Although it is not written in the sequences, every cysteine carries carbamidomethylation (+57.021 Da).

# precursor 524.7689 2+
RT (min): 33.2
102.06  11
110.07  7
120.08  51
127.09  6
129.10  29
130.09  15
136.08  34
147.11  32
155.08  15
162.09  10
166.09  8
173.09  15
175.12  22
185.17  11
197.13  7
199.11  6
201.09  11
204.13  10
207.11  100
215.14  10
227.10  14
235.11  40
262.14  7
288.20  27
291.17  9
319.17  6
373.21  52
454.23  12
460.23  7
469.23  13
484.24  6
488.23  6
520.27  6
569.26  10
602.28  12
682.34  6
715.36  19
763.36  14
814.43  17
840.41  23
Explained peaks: y_1 = 147.11, y_3 = 373.21, y_4 = 488.23, y_5 = 602.28, y_6 = 715.36, y_7 = 814.43, b_2 = 235.11, y_1-H2O = 129.10, y_1-NH3 = 130.09, a_2 = 207.11, internal PE-CO = 199.11, internal PE = 227.10, immonium E = 102.06, immonium F = 120.08
Putative IDs: {"SFVINDPEK": "99%"}
Error: -0.4 ppm
Bond coverage: 6 of 8
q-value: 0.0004
Organism: Phaeodactylum tricornutum
Measured neutral mass: 1047.523 Da
Order not fixed by the main ion series: S1-F2, P7-E8

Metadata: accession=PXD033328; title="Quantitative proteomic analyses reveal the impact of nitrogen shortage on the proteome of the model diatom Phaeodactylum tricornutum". Source species: Phaeodactylum tricornutum. Experimental condition: strain: Pt1 CCMP2561; material: cells; time: 7 days. For digestion, trypsin was used. MS2 spectra: HCD, acquired on Q Exactive HF.